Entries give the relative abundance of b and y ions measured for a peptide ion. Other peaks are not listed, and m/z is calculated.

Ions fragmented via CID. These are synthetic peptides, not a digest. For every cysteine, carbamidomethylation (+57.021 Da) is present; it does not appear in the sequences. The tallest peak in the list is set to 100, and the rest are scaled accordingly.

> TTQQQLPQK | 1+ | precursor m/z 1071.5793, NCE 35
331.161 3 b3
372.224 96 y3
459.220 9 b4
485.308 42 y4
587.278 31 b5
613.367 18 y5
700.362 100 b6
741.425 17 y6
797.415 3 b7
869.484 23 y7
925.474 12 b8
970.532 4 y8

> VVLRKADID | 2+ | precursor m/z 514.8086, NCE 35
199.144 31 b2
247.129 27 y2
312.228 2 b3
334.234 4 b6^2
362.156 2 y3
391.748 100 b7^2
415.740 42 y7^2
433.193 5 y4
448.290 56 b8^2
465.274 33 y8^2
468.329 16 b4
561.288 11 y5
596.424 35 b5
667.461 45 b6
717.389 22 y6
782.488 96 b7
830.473 62 y7
895.572 4 b8
929.541 5 y8

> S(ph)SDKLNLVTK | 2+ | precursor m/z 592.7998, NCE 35
248.160 67 y2
255.038 8 b2
306.125 1 b5^2
347.229 36 y3
370.065 8 b3
408.271 100 y7^2
419.689 2 b7^2
460.313 42 y4
465.785 44 y8^2
469.223 7 b8^2
498.160 39 b4
509.301 90 y9^2
519.747 18 b9^2
574.356 77 y5
611.244 5 b5
687.440 99 y6
725.287 8 b6
815.535 72 y7
838.371 14 b7
930.562 3 y8
937.439 22 b8
1038.487 10 b9

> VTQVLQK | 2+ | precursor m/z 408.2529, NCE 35
147.113 8 y1
201.123 31 b2
275.171 6 y2
308.195 8 y5^2
329.182 6 b3
358.719 12 y6^2
388.255 13 y3
428.250 6 b4
487.324 25 y4
541.334 8 b5
615.382 100 y5
669.393 10 b6
716.430 23 y6

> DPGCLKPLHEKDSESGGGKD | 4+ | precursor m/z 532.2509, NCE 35
376.183 11 y4
384.689 11 b7^2
415.850 11 y12^3
433.204 33 y5
485.895 44 y14^3
493.242 11 b13^3
509.761 22 b9^2
520.236 78 y6
565.267 11 b15^3
566.288 33 y16^3
584.274 11 b16^3
619.632 56 y17^3
623.271 22 y12^2
638.639 100 y18^3
664.986 22 b19^3
671.318 22 b6
679.813 22 y13^2
728.339 33 y14^2